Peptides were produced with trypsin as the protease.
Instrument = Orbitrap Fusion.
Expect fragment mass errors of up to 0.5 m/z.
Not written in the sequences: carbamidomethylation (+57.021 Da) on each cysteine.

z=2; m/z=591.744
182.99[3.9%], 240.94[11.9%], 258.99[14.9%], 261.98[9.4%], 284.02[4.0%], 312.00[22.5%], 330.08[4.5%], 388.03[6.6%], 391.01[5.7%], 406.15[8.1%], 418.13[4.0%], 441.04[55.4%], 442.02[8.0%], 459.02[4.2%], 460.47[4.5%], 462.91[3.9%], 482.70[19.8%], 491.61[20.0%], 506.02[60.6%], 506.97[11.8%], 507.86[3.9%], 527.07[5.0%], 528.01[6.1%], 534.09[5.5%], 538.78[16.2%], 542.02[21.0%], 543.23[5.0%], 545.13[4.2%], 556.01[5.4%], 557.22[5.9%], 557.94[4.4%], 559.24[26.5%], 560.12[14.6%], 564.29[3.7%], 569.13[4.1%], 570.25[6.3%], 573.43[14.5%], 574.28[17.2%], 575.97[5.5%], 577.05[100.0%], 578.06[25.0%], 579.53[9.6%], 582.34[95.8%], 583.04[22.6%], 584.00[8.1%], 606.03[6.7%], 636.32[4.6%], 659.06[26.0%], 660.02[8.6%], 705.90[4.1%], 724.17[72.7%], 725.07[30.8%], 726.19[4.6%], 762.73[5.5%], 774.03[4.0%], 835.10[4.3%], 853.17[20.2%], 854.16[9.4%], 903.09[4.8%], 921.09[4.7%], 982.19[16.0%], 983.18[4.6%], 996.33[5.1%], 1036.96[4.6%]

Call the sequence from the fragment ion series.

Precursor m/z = 591.744, charge = 2+, neutral mass = 1181.473 Da.

y series (read from the C-terminus; start 19.018, water plus a proton):
y2 261.98: +242.96 = a gap that could be D + K/Q, or E + N, or G + W, or R + S
y3 391.01: +129.03 = E
y4 506.02: +115.01 = D
y5 577.05: +71.03 = A
y6 724.17: +147.12 = F
y7 853.17: +129.00 = E
y8 982.19: +129.02 = E
Last y ion to MH+: 200.29 = a gap that could be A + E, or L/I + S, or T + V

Beginning at a proton (1.007), read the b ions from the N-terminus:
b? 330.08: +329.07 = a stretch that the mass alone does not identify
b? 459.02: +128.94 = E
b? 606.03: +147.01 = F
b? 921.09: +315.06 = a gap that could be E + W
Last b ion to whole peptide (MH+, less water): 243.38 = a gap that could be D + K/Q, or E + N, or G + W, or R + S

Result: [gap 200.29]EEFADE[gap 242.96], incomplete where a mass is shown.

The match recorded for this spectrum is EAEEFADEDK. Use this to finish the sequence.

EA accounts for the 200.29 gap (calc. 200.080).
DK accounts for the 242.96 gap (calc. 243.122).
The peptide's calculated mass is 1181.472 Da.

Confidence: almost certain, 99%
Identified fragments:
261.98: y2 +DK
391.01: y3 +E
506.02: y4 +D
577.05: y5 +A
724.17: y6 +F
853.17: y7 +E
982.19: y8 +E
491.61: y8++
527.07: y9++ +A
330.08: b3 +EAE
459.02: b4 +E
606.03: b5 +F
921.09: b8 +ADE
835.10: y7-H2O
482.70: y8-H2O++
182.99: b2-H2O
312.00: b3-H2O
441.04: b4-H2O
659.06: b6-H2O
903.09: b8-H2O
582.34: precursor-H2O++
506.97: y4 13C
578.06: y5 13C
660.02: b6-H2O 13C
725.07: y6 13C
854.16: y7 13C
983.18: y8 13C